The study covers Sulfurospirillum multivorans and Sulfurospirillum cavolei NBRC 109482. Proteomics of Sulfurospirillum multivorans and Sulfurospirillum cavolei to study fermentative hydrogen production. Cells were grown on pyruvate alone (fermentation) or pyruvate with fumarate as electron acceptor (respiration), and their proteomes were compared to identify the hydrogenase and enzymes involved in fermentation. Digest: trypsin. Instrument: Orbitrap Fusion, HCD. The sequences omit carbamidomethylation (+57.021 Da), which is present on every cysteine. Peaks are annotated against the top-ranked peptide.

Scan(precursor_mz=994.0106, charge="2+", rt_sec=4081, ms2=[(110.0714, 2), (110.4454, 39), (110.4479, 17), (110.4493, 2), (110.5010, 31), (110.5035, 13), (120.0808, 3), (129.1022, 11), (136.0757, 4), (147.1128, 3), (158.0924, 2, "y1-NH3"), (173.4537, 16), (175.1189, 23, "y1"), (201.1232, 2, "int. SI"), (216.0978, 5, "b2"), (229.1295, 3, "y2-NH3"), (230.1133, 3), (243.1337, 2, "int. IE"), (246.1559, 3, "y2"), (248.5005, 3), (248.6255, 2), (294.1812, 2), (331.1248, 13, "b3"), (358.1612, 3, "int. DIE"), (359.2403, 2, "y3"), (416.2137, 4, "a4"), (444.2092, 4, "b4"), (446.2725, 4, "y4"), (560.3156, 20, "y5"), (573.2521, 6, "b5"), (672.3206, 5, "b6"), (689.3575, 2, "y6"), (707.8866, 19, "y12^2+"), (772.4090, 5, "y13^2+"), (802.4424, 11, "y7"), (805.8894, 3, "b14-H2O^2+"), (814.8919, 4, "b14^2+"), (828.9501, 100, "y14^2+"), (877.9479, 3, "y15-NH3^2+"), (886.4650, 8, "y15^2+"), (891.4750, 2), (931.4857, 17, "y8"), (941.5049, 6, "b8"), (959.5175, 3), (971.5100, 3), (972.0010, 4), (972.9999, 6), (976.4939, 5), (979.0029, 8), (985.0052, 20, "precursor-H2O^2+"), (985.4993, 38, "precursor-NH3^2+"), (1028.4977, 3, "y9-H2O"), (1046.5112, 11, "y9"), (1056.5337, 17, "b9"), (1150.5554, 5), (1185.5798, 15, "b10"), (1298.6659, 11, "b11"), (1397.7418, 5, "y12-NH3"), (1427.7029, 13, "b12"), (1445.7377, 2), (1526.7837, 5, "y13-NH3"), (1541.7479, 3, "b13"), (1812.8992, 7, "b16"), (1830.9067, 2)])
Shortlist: {"SQDIEVIRDEIENSIAR": "99%"}
Molecular formula: C82H139N25O32; Share of listed intensity explained: 69%; Bonds covered: 14 of 16; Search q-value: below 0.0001; From protein: Highly acidic protein (SMUL_0566, A0AA86AJJ5); Precursor neutral mass: 1986.007 Da; Stretches of unproven order: S1-Q2, I7-R8